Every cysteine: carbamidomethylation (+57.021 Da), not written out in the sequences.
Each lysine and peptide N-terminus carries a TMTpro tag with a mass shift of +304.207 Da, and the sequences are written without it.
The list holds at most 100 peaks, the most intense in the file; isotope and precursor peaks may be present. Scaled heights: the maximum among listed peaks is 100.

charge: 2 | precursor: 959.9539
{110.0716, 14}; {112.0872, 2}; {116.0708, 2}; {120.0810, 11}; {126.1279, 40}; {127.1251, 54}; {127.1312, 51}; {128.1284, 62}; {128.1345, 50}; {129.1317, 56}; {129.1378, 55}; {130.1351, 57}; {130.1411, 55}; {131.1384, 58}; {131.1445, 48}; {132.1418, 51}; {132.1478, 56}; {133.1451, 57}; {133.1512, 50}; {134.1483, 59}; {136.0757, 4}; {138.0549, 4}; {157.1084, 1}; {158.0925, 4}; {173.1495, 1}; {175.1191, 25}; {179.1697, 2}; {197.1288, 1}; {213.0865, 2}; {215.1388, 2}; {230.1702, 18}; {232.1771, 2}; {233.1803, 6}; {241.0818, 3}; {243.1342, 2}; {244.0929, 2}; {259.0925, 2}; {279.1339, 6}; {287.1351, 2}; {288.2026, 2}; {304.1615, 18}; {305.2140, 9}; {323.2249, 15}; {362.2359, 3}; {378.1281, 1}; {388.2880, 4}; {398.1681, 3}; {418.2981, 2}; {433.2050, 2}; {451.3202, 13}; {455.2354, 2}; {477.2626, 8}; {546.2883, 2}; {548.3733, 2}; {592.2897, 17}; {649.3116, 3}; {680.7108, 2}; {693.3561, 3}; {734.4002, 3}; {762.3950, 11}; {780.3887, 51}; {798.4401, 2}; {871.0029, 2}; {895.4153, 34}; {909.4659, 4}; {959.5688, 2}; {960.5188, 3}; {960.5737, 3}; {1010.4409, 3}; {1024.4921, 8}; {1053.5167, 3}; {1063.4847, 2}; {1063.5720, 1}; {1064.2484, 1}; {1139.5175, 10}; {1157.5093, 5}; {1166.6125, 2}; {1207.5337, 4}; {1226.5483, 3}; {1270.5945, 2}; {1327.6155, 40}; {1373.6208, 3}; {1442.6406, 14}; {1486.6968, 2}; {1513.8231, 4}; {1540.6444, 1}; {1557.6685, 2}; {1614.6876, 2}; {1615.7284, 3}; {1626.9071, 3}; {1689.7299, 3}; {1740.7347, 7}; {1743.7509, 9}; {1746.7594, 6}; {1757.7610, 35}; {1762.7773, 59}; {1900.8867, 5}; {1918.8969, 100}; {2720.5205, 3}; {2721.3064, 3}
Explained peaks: 112.0872 -> immonium R-NH3, 120.0810 -> immonium F, 126.1279 -> tag reporter, 127.1251 -> tag reporter, 127.1312 -> tag reporter, 128.1284 -> tag reporter, 128.1345 -> tag reporter, 129.1317 -> tag reporter, 129.1378 -> tag reporter, 130.1351 -> tag reporter, 130.1411 -> tag reporter, 131.1384 -> tag reporter, 131.1445 -> tag reporter, 132.1418 -> tag reporter, 132.1478 -> tag reporter, 133.1451 -> tag reporter, 133.1512 -> tag reporter, 134.1483 -> tag reporter, 157.1084 -> y1-H2O, 158.0925 -> y1-NH3, 175.1191 -> y1, 215.1388 -> int IE-CO, 241.0818 -> int EE-H2O, 243.1342 -> int IE, 259.0925 -> int EE, 287.1351 -> y2-NH3, 304.1615 -> y2, 305.2140 -> tag ion, 362.2359 -> b1, 378.1281 -> int FDD, 433.2050 -> y3, 477.2626 -> b2, 546.2883 -> y4, 592.2897 -> b3, 649.3116 -> b4, 693.3561 -> y5, 734.4002 -> a5, 762.3950 -> b5, 780.3887 -> y6, 895.4153 -> y7, 909.4659 -> b6, 1010.4409 -> y8, 1024.4921 -> b7, 1139.5175 -> b8, 1157.5093 -> y9, 1226.5483 -> b9, 1270.5945 -> y10, 1327.6155 -> y11, 1373.6208 -> b10, 1442.6406 -> y12, 1486.6968 -> b11, 1540.6444 -> y13-NH3, 1557.6685 -> y13, 1918.8969 -> prec
Proposed peptides: {"GDDGIFDDSFIEER": 0.99}
Modified residues: only the fixed ones
Precursor error: +0.8 ppm
Intensity explained: 82%
Cleavages seen: 13 of 13
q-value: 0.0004
Organism: Python bivittatus
Order not fixed by the main ion series: none

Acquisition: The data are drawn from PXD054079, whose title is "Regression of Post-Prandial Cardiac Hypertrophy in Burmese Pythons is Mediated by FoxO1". The sample originates from Python bivittatus. Conditions of this sample: material: heart ventricle tissue; mixed: pooled feeding timepoints (TMT multiplex). Protease for the digest: trypsin. Spectrometer: Q Exactive HF-X. These are deconvoluted peaks, so an ion of higher charge, the precursor included, can appear at its 1+ m/z.